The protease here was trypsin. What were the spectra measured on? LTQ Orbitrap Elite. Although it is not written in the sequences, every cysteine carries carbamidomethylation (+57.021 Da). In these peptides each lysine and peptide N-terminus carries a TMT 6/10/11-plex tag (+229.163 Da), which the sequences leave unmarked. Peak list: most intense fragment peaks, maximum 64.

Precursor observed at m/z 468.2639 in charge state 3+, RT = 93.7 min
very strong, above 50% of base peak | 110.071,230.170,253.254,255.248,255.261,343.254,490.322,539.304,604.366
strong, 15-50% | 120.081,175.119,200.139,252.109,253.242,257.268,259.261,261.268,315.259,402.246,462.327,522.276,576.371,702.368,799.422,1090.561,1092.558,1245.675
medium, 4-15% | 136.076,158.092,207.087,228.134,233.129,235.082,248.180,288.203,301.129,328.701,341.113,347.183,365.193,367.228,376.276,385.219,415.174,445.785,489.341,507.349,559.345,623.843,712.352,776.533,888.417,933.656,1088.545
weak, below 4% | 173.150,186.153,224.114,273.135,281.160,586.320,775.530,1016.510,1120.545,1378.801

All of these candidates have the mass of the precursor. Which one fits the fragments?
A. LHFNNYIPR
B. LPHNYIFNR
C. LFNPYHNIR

It is C, LFNPYHNIR. Matches among the b and y ions: 2 for A, 2 for B and 9 for C.

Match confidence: confident
Peak assignments:
110.071,imm(H)
120.081,imm(F)
136.076,imm(Y)
158.092,y1-NH3
175.119,y1
200.139,NI-CO internal
224.114,HN-CO internal
228.134,NI internal
230.170,intact tag
252.109,HN internal
273.135,YH-CO internal
288.203,y2
301.129,YH internal
315.259,a1
343.254,b1
365.193,HNI internal
385.219,y3-NH3
402.246,y3
415.174,YHN internal
462.327,a2
490.322,b2
522.276,y4-NH3
539.304,y4
576.371,a3
604.366,b3
702.368,y5
799.422,y6